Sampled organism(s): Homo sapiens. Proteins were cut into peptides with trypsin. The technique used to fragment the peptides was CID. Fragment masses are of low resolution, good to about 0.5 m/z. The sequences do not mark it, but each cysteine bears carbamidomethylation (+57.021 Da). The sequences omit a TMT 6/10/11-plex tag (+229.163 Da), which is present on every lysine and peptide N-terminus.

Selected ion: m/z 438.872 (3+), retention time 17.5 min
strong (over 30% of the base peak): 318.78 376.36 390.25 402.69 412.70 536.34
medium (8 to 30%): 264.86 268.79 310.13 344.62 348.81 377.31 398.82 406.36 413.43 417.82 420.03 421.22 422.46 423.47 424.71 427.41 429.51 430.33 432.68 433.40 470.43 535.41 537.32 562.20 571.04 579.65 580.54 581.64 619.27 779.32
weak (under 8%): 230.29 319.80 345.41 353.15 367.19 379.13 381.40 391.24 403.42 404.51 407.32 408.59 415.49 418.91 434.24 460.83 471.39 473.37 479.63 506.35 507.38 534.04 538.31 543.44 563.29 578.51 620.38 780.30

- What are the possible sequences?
  DGCGCCK
How sure: 99%

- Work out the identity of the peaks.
  268.79: y2++ | 310.13: b4++ | 348.81: y3++ | 376.36: y1+ | 390.25: b5++ | 470.43: b6++ | 536.34: y2+ | 537.32: y2+ isotope | 562.20: b3+ | 563.29: b3+ isotope | 619.27: b4+ | 620.38: b4+ isotope | 779.32: b5+ | 780.30: b5+ isotope

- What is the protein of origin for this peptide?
  Cellular communication network factor 6 (CCN6, O95389), residues 70 to 76; number of other genes with the same peptide: 1.

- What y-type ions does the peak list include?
  y1, y2 and y3.

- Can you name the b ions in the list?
  b3, b4, b5 and b6.